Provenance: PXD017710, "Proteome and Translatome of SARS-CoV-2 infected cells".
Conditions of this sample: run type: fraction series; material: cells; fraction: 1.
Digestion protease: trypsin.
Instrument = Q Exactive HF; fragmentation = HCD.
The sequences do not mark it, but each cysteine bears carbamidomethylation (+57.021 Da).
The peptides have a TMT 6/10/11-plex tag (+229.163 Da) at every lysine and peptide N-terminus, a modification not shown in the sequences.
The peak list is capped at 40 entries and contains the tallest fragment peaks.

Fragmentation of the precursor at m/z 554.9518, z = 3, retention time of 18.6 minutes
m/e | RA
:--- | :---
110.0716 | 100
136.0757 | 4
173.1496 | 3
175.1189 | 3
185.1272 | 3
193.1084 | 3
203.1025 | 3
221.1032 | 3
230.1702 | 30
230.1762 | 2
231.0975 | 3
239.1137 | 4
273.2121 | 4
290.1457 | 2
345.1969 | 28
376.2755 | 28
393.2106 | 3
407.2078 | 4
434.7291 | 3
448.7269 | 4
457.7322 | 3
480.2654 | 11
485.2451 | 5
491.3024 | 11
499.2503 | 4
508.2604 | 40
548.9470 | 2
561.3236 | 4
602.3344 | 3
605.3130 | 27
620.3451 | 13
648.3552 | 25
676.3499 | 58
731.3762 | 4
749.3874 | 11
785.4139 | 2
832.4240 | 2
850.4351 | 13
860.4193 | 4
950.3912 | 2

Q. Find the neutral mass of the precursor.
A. That works out to 1661.834 Da: (m/z − 1.00728) × 3.

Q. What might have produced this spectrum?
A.
* DYPAHTEEDK (prob. 99%)

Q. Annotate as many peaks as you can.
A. 376.2755 y1 +K | 491.3024 y2 +D | 620.3451 y3 +E | 749.3874 y4 +E | 850.4351 y5 +T | 345.1969 b1 +D | 508.2604 b2 +Y | 605.3130 b3 +P | 676.3499 b4 +A | 407.2078 b5^2 +H | 457.7322 b6^2 +T | 602.3344 y3-18 | 731.3762 y4-18 | 832.4240 y5-18 | 485.2451 y6-18^2 | 448.7269 b6-18^2 | 480.2654 a2 | 648.3552 a4 | 548.9470 p-18^3 | 203.1025 TE-28 internal | 221.1032 HT-18 internal | 231.0975 TE internal | 239.1137 HT internal | 110.0716 immonium H | 136.0757 immonium Y | 230.1702 intact tag

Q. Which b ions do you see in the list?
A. b1, b2, b3, b4, b5 and b6.

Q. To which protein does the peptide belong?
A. Regulator of microtubule dynamics protein 1 (RMDN1, Q96DB5), residues 288 to 297.

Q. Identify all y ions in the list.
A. y1, y2, y3, y4 and y5.

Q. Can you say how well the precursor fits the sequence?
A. Theoretical m/z 554.9507; mass error +2.0 ppm.